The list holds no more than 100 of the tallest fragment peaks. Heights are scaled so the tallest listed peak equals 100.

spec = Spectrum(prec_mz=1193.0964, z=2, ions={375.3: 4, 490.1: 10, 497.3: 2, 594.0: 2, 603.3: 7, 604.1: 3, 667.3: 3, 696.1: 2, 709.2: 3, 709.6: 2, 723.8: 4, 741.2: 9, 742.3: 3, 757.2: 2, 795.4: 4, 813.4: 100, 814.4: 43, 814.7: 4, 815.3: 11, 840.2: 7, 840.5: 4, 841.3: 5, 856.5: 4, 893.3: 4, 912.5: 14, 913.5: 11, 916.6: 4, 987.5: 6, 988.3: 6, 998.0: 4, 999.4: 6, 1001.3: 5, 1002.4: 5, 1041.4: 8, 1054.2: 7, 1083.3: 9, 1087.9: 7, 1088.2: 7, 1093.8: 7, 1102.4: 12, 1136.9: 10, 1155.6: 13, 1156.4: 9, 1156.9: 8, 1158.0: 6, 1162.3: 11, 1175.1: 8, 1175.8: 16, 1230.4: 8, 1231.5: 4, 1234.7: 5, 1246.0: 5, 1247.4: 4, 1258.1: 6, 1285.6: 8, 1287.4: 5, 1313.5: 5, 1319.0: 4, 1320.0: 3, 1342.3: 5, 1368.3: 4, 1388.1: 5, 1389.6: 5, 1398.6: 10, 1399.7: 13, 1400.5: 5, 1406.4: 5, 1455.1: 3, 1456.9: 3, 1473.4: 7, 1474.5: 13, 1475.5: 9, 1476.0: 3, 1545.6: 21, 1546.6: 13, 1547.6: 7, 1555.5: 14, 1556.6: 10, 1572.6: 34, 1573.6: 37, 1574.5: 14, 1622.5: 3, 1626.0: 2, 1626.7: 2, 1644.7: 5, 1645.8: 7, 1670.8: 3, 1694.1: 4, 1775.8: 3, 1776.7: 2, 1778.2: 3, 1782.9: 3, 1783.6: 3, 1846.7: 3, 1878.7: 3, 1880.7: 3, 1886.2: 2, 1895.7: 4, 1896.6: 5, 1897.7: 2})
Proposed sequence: FFIMAMVFNENEVPLLDLDK
Confidence: high
Other candidates: n/a
Mods: none
Bonds covered: 10 of 19
From protein: General transcription and DNA repair factor IIH subunit TFB2 (TFB2, Q02939)
Taxon: Saccharomyces cerevisiae
Precursor neutral mass: 2384.178 Da
Order taken from the database: F1-A5, N9-E10, P14-L15, D17-K20
Assigned peaks: 490.1: y4; 603.3: y5; 741.2: b6; 742.3: b6 isotope; 795.4: y7-H2O; 813.4: y7; 814.4: y7 isotope; 912.5: y8; 987.5: b8; 1041.4: y9; 1155.6: y10; 1156.4: y10 isotope; 1230.4: b10; 1231.5: b10 isotope; 1398.6: y12; 1473.4: b12; 1545.6: y13; 1546.6: y13 isotope; 1555.5: b13-NH3; 1556.6: b13-NH3 isotope; 1572.6: b13; 1573.6: b13 isotope; 1626.7: y14-H2O; 1644.7: y14; 1775.8: y15; 1776.7: y15 isotope; 1782.9: b15

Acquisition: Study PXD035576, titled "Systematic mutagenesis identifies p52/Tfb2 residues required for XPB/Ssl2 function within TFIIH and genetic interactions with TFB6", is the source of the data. Biological source: Saccharomyces cerevisiae. Experimental condition: material: Rad3-protein A immunoprecipitate (TFIIH) from whole-cell extract; medium: CSM minus leucine; extract: IgG pull-down, TEV elution, trypsin digest. The protein sample was treated with trypsin for digestion. Data were collected on Orbitrap Eclipse. Fragment tolerance: 0.5 m/z.